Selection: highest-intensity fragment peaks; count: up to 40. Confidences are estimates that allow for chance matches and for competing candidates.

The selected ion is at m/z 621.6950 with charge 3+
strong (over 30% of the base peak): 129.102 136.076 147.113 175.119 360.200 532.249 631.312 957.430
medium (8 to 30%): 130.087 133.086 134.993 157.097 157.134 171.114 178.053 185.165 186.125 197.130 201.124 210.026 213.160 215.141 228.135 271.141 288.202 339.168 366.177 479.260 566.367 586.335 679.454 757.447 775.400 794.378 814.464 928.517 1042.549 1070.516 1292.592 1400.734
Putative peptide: no peptide assigned

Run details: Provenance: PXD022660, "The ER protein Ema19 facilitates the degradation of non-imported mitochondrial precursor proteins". The study's record names Chlamydomonas reinhardtii and Saccharomyces cerevisiae. Sample conditions: material: cell lysate; medium: full medium with 2% glucose; extract: GFP-Trap co-immunoprecipitation, on-bead tryptic digest. Cleavage enzyme: trypsin. Note that the instrument was Q Exactive HF. Note that fragments of known charge are reported as if singly charged.